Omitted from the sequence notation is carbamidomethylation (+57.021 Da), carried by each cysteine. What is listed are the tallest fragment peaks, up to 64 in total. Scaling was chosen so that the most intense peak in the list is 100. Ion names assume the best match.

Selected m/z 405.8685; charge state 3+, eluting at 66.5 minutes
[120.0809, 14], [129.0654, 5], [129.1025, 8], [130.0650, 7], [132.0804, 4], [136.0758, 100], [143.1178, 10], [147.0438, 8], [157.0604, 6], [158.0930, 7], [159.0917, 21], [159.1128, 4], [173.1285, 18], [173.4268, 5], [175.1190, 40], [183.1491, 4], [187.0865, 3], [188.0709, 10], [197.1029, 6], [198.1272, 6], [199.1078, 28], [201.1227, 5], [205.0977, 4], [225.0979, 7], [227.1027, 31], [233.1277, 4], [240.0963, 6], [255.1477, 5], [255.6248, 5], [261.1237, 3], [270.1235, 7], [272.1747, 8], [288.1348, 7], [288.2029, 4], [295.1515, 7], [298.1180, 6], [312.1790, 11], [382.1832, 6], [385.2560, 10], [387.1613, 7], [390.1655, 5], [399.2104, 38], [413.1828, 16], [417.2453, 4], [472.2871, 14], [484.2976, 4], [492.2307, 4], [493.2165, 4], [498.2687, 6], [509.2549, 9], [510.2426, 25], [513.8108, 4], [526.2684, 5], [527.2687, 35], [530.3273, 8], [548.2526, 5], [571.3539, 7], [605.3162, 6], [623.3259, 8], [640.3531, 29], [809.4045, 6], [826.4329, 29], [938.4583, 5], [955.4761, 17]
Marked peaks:
175.1190 → y1
312.1790 → y2
399.2104 → y3
527.2687 → y4
640.3531 → y5
826.4329 → y6
955.4761 → y7
261.1237 → b2
390.1655 → b3
158.0930 → y1-NH3
295.1515 → y2-NH3
382.1832 → y3-NH3
509.2549 → y4-H2O
510.2426 → y4-NH3
255.6248 → y4-NH3(2+)
623.3259 → y5-NH3
809.4045 → y6-NH3
233.1277 → a2
197.1029 → int. SH-CO
199.1078 → int. PE-CO
225.0979 → int. SH
227.1027 → int. PE
413.1828 → int. PEW
526.2684 → int. PEWL
136.0758 → imm. Y
159.0917 → imm. W
Rank 1: YPEWLQSHR
How sure: 0.99
Explained intensity: 67%
Protein match: Peroxisomal biogenesis factor 19 (PEX19, P40855)
Position in protein: 199-207

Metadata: The sample material stems from Homo sapiens. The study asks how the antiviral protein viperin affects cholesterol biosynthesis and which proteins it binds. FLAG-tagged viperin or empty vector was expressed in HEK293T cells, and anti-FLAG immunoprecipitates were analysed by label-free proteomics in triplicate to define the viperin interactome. Digestion: trypsin. Spectra from Orbitrap Fusion, fragmentation method HCD.